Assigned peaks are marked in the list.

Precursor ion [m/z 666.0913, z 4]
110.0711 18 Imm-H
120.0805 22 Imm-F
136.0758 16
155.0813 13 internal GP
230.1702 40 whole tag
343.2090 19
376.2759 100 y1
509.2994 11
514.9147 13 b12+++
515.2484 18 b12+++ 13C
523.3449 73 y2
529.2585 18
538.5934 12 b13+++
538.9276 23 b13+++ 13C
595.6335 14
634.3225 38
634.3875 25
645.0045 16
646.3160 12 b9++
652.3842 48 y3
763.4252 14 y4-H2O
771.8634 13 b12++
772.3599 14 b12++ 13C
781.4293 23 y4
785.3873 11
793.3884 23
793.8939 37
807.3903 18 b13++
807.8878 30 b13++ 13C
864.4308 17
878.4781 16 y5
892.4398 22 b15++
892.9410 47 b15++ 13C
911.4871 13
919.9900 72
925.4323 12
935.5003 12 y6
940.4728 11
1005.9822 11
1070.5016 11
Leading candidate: ASFNHFDK[TMT6plex]DHGGALGPEEFK[TMT6plex]
ID confidence: probable
Modified residues: a TMT 6/10/11-plex tag on K8 and a TMT 6/10/11-plex tag on K20
Molecular formula: C115[13C]8H179N29[15N]2O35
Precursor mass error: -1.1 ppm
Matched intensity: 61%
Cleavages seen: 9 of 19
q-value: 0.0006
Protein: Actinin alpha 4 (ACTN4, A0ABI8AA22)
Position in protein: 885-904
Observed mass: 2660.336 Da

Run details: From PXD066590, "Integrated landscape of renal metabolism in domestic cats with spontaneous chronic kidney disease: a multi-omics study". Sample from Felis catus. Sample conditions: material: kidney medulla. Proteins were proteolysed with trypsin. MS instrument: Orbitrap Fusion Lumos.